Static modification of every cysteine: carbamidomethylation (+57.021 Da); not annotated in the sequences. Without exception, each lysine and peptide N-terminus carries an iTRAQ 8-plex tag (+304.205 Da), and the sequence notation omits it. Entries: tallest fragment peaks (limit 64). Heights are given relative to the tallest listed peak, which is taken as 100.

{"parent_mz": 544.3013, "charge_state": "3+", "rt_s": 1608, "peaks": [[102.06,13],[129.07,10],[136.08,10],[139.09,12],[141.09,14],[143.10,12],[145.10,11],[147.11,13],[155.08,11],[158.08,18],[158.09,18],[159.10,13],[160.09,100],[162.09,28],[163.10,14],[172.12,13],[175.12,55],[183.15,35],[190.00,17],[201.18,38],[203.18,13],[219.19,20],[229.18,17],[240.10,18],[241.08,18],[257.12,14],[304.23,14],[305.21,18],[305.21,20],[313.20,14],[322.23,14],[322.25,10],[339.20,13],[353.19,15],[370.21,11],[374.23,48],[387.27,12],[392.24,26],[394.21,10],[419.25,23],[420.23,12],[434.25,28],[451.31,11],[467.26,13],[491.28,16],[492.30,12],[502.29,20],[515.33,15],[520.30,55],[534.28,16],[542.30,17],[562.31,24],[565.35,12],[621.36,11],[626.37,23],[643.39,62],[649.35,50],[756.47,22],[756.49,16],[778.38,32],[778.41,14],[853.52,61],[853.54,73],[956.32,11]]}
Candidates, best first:
1) SQEEPIQQLVR [99%]
Monoisotopic mass: 1629.8993 Da
Mass error: -10.5 ppm
Intensity explained: 36%
Bond coverage: 9 of 10
Protein: Probable RNA polymerase II nuclear localization protein SLC7A6OS (Slc7a6os, Q7TPE5)
Location: 64-74
Order not fixed by the main ion series: L9-V10
Assignments: Imm-E (102.06), y1-NH3 (158.09), y1 (175.12), whole tag (305.21), internal IQQ (370.21), y3 (387.27), b1 (392.24), internal PIQQ (467.26), a2 (492.30), b2-H2O (502.29), y4 (515.33), b2 (520.30), y5-NH3 (626.37), y5 (643.39), b3 (649.35), y6 (756.47), b4 (778.38), y7 (853.52)

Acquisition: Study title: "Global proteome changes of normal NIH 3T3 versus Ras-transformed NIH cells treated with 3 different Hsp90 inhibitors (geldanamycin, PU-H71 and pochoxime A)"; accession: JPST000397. This sample is of Mus musculus origin. The digest was prepared with trypsin. Which instrument? TripleTOF 5600.